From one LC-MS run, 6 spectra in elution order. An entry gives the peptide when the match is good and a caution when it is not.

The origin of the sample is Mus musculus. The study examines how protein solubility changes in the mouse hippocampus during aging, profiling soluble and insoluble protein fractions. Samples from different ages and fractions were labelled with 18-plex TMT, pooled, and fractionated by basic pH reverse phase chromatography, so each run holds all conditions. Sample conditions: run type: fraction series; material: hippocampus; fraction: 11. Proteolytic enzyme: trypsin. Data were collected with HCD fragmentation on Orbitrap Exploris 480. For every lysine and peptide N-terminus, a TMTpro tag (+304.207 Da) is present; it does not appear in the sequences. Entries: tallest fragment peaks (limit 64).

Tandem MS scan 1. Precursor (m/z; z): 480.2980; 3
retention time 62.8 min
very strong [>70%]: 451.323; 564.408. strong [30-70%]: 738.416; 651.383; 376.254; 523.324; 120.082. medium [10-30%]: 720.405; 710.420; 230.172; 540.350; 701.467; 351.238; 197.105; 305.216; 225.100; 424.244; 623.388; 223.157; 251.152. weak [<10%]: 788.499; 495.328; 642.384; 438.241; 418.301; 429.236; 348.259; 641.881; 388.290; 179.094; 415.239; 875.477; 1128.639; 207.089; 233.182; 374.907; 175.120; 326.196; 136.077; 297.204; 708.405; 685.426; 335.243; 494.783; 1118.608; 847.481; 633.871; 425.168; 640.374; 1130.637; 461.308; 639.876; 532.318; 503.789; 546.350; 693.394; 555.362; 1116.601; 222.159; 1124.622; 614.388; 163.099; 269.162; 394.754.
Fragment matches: 451.323 (y1), 564.408 (y2), 701.467 (y3), 351.238 (y3(2+)), 788.499 (y4), 394.754 (y4(2+)), 532.318 (y6(2+)), 376.254 (b1), 523.324 (b2), 651.383 (b3), 738.416 (b4), 875.477 (b5), 438.241 (b5(2+)), 494.783 (b6(2+)), 720.405 (b4-H2O), 429.236 (b5-H2O(2+)), 348.259 (a1), 495.328 (a2), 623.388 (a3), 710.420 (a4), 847.481 (a5), 197.105 (int(SH-CO)), 207.089 (int(SH-H2O)), 223.157 (int(HL-CO)), 225.100 (int(SH)), 251.152 (int(HL)), 120.082 (imm(F)), 305.216 (intact tag)
Rank 1: AFQSHLK
Estimated confidence: 99%

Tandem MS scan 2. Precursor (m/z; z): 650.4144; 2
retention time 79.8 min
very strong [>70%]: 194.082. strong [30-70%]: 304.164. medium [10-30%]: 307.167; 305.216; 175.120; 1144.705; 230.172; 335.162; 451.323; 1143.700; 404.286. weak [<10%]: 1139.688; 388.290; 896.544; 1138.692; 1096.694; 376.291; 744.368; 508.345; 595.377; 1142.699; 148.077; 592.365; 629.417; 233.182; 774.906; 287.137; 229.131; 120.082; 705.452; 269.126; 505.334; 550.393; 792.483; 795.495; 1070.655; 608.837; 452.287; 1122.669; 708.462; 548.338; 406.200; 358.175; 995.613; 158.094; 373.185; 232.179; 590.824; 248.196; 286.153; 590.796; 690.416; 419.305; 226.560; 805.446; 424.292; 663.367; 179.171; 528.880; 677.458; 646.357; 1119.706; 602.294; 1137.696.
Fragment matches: 451.323 (y1), 508.345 (y2), 595.377 (y3), 708.462 (y4), 795.495 (y5), 896.544 (y6), 404.286 (b1), 505.334 (b2), 592.365 (b3), 705.452 (b4), 792.483 (b5), 376.291 (a1), 677.458 (a4), 305.216 (intact tag)
Rank 1: VTSLSGK
Estimated confidence: 90%

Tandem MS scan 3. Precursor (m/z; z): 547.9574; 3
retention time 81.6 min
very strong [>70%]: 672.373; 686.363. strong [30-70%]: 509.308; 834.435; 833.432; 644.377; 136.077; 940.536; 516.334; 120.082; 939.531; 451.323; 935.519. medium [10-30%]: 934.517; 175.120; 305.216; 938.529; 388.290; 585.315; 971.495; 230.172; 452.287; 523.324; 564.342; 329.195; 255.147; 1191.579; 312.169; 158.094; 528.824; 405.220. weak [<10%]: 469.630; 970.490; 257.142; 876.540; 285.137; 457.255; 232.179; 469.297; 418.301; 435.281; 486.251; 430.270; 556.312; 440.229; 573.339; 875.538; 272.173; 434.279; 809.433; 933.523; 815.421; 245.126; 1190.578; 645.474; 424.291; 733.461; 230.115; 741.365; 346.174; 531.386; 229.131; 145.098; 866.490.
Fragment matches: 175.120 (y1), 272.173 (y2), 329.195 (y3), 457.255 (y4), 229.131 (y4(2+)), 585.315 (y5), 686.363 (y6), 833.432 (y7), 970.490 (y8), 1190.578 (y10), 452.287 (b1), 509.308 (b2), 672.373 (b3), 809.433 (b4), 405.220 (b4(2+)), 158.094 (y1-NH3), 255.147 (y2-NH3), 312.169 (y3-NH3), 440.229 (y4-NH3), 815.421 (y7-H2O), 424.291 (a1), 644.377 (a3), 230.115 (int(TQ)), 257.142 (int(HF-CO)), 285.137 (int(HF)), 120.082 (imm(F)), 136.077 (imm(Y)), 305.216 (intact tag), 834.435 (y7 M+1)
Rank 1: FGYHFTQQGPR
Estimated confidence: 99%

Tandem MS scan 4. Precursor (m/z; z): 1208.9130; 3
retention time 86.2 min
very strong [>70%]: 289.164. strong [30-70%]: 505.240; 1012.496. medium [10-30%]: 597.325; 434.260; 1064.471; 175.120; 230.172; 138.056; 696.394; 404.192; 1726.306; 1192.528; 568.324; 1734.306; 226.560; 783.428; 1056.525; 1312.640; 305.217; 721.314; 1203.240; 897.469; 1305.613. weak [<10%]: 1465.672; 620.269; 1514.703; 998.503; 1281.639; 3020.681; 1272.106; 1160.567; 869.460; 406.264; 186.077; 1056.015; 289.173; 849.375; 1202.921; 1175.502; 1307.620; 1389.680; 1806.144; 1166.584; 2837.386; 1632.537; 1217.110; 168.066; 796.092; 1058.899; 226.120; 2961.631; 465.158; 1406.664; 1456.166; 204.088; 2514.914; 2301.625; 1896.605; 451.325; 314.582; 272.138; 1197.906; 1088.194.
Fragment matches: 175.120 (y1), 289.164 (y3), 404.192 (y4), 505.240 (y5), 620.269 (y6), 721.314 (y7), 849.375 (y8), 1064.471 (y10), 1192.528 (y11), 1305.613 (y12), 869.460 (y13(2+)), 998.503 (y15(2+)), 1056.015 (y16(2+)), 434.260 (b1), 597.325 (b2), 696.394 (b3), 783.428 (b4), 897.469 (b5), 1012.496 (b6), 1312.640 (b9), 1514.703 (b11), 1160.567 (b15(2+)), 1217.110 (b16(2+)), 272.138 (y3-NH3), 1175.502 (y11-NH3), 1456.166 (y24-H2O(2+)), 406.264 (a1), 1202.921 (precursor-H2O(3+)), 1203.240 (precursor-NH3(3+)), 305.217 (intact tag), 1056.525 (y16(2+) M+1)
Rank 1: EYVSNDATQSDDEEKLQSQQTDTDGGR
Estimated confidence: 99%

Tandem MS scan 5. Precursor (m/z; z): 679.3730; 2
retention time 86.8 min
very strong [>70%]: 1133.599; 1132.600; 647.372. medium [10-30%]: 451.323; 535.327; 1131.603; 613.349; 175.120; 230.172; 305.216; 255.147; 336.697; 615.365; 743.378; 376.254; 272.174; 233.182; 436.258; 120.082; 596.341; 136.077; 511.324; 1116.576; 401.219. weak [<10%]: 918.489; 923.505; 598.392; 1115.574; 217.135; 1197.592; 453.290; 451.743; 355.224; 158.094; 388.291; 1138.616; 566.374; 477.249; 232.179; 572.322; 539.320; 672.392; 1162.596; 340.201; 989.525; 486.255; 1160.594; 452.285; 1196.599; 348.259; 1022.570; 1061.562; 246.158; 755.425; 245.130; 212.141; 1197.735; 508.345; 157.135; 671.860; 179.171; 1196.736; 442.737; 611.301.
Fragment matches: 175.120 (y1), 272.174 (y2), 615.365 (y5), 376.254 (b1), 539.320 (b2), 596.341 (b3), 743.378 (b4), 158.094 (y1-NH3), 255.147 (y2-NH3), 755.425 (y7-CH4SO), 918.489 (y8-CH4SO), 923.505 (b6-CH4SO), 1022.570 (b7-CH4SO), 348.259 (a1), 511.324 (a2), 647.372 (precursor-CH4SO(2+)), 120.082 (imm(F)), 136.077 (imm(Y)), 305.216 (intact tag)
Rank 1: AYGM(ox)PFVPR
Estimated confidence: 80%

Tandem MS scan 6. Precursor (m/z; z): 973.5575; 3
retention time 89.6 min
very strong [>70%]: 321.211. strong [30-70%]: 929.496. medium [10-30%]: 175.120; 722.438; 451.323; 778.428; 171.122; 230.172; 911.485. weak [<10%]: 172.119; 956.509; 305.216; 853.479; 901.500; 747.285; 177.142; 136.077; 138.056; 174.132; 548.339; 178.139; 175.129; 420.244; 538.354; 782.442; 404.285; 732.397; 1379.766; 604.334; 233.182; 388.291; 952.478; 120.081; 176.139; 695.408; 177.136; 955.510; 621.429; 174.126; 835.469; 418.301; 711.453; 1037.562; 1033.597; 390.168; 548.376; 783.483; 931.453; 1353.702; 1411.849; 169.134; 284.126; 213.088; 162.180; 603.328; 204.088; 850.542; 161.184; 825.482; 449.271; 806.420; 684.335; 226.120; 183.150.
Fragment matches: 451.323 (y1), 621.429 (y3), 783.483 (y9(2+)), 1033.597 (y15(2+)), 449.271 (b2), 548.339 (b3), 695.408 (b4), 782.442 (b5), 853.479 (b6), 1037.562 (b8), 1353.702 (b12), 835.469 (b6-H2O), 825.482 (a6), 120.081 (imm(F)), 305.216 (intact tag)
Rank 1: GSVFSAPSASGTPNKETAGLK
Estimated confidence: 90%